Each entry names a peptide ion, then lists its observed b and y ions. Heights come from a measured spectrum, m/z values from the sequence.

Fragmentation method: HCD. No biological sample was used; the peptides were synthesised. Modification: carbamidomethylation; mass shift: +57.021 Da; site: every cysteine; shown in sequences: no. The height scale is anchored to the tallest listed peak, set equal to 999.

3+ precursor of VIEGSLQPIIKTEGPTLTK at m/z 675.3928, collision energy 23
(213.16) 230 (b2)
(342.20) 40 (b3)
(487.78) 20 (y9^2)
(616.37) 10 (y6)
(649.39) 100 (y12^2)
(704.91) 30 (b13^2)
(713.42) 40 (y13^2)
(769.96) 50 (y14^2)
(813.48) 50 (y15^2)
(841.99) 300 (y16^2)
(906.51) 999 (y17^2)
(963.05) 40 (y18^2)
(1297.77) 20 (y12)

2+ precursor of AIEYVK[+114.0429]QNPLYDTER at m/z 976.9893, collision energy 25
(175.12) 90 (y1)
(185.13) 110 (b2)
(304.16) 50 (y2)
(314.17) 270 (b3)
(405.21) 230 (y3)
(477.23) 340 (b4)
(520.24) 370 (y4)
(576.30) 290 (b5)
(683.30) 300 (y5)
(689.34) 220 (y10^2)
(738.88) 250 (y11^2)
(796.38) 60 (y6)
(818.44) 250 (b6)
(820.41) 509 (y12^2)
(884.93) 350 (y13^2)
(893.44) 999 (y7)
(941.47) 40 (y14^2)
(946.50) 270 (b7)
(1007.48) 849 (y8)
(1060.54) 290 (b8)
(1135.54) 699 (y9)
(1157.59) 20 (b9)
(1270.68) 120 (b10)
(1377.68) 729 (y10)
(1433.74) 120 (b11)
(1476.74) 220 (y11)
(1639.81) 60 (y12)
(1768.85) 30 (y13)
(1778.86) 20 (b14)

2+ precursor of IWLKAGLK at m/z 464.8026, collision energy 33
(147.11) 280 (y1)
(260.20) 100 (y2)
(300.17) 280 (b2)
(317.22) 120 (y3)
(388.26) 280 (y4)
(408.26) 220 (y7^2)
(516.35) 320 (y5)
(629.43) 999 (y6)
(669.41) 90 (b6)
(782.49) 10 (b7)
(815.51) 579 (y7)

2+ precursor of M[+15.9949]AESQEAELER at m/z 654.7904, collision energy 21
(175.12) 180 (y1)
(219.08) 819 (b2)
(304.16) 180 (y2)
(348.12) 649 (b3)
(417.25) 340 (y3)
(435.15) 180 (b4)
(437.72) 30 (y7^2)
(481.23) 20 (y8^2)
(545.75) 70 (y9^2)
(546.29) 270 (y4)
(563.21) 140 (b5)
(617.33) 430 (y5)
(692.26) 210 (b6)
(746.37) 420 (y6)
(763.29) 90 (b7)
(874.43) 300 (y7)
(892.34) 150 (b8)
(961.46) 999 (y8)
(1005.42) 80 (b9)
(1090.50) 609 (y9)
(1134.46) 100 (b10)
(1161.54) 100 (y10)

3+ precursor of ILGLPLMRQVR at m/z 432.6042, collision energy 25
(227.18) 50 (b2)
(284.20) 20 (b3)
(450.27) 80 (y7^2)
(506.81) 10 (y8^2)
(535.32) 999 (y9^2)
(591.86) 400 (y10^2)

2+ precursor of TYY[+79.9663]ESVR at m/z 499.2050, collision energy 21
(175.12) 50 (y1)
(265.12) 230 (b2)
(274.19) 10 (y2)
(361.22) 40 (y3)
(448.68) 260 (y6^2)
(490.26) 80 (y4)
(508.15) 60 (b3)
(637.19) 20 (b4)
(733.29) 999 (y5)
(896.35) 80 (y6)

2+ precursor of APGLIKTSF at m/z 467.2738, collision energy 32
(166.09) 170 (y1)
(169.10) 150 (b2)
(226.12) 90 (b3)
(253.12) 110 (y2)
(339.20) 50 (b4)
(354.17) 30 (y3)
(431.76) 999 (y8^2)
(452.29) 20 (b5)
(482.26) 250 (y4)
(595.34) 210 (y5)
(708.43) 90 (y6)
(765.45) 410 (y7)
(768.46) 20 (b8)
(862.50) 40 (y8)

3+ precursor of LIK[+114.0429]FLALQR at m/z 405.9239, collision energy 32
(175.12) 190 (y1)
(208.63) 20 (y3^2)
(227.18) 110 (b2)
(235.16) 20 (b3^2)
(303.18) 360 (y2)
(416.26) 579 (y3)
(469.31) 80 (b3)
(487.30) 999 (y4)
(495.30) 20 (y7^2)
(600.38) 280 (y5)
(616.38) 80 (b4)
(729.47) 30 (b5)
(747.45) 190 (y6)
(800.50) 10 (b6)
(989.59) 10 (y7)

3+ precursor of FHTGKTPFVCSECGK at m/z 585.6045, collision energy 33
(147.11) 60 (y1)
(204.13) 110 (y2)
(285.13) 999 (b2)
(336.68) 10 (b6^2)
(364.16) 320 (y3)
(370.64) 70 (y6^2)
(385.20) 60 (b7^2)
(386.18) 110 (b3)
(420.17) 30 (y7^2)
(443.20) 20 (b4)
(458.74) 50 (b8^2)
(493.21) 90 (y4)
(508.27) 20 (b9^2)
(542.23) 200 (y9^2)
(571.30) 50 (b5)
(580.24) 320 (y5)
(592.76) 50 (y10^2)
(656.80) 20 (y11^2)
(672.35) 70 (b6)
(685.32) 50 (y12^2)
(735.84) 150 (y13^2)
(740.27) 739 (y6)
(804.37) 40 (y14^2)
(804.85) 20 (b14^2)
(839.34) 400 (y7)
(916.47) 30 (b8)
(986.41) 160 (y8)
(1015.54) 10 (b9)
(1083.46) 400 (y9)
(1184.51) 90 (y10)

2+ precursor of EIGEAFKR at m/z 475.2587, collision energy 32
(175.12) 190 (y1)
(243.13) 40 (b2)
(261.16) 40 (y4^2)
(300.16) 10 (b3)
(303.21) 80 (y2)
(325.68) 20 (y5^2)
(354.20) 180 (y6^2)
(410.74) 70 (y7^2)
(450.28) 160 (y3)
(521.32) 370 (y4)
(650.36) 90 (y5)
(707.38) 999 (y6)
(820.47) 30 (y7)

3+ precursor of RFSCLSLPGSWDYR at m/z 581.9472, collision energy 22
(175.12) 10 (y1)
(332.67) 20 (b5^2)
(338.18) 40 (y2)
(376.18) 80 (b6^2)
(432.72) 20 (b7^2)
(440.70) 999 (y7^2)
(453.21) 20 (y3)
(497.24) 60 (y8^2)
(551.24) 40 (b4)
(639.29) 30 (y4)
(664.32) 40 (b5)
(726.32) 30 (y5)
(751.36) 210 (b6)
(783.34) 80 (y6)
(864.44) 460 (b7)
(880.39) 589 (y7)
(993.48) 20 (y8)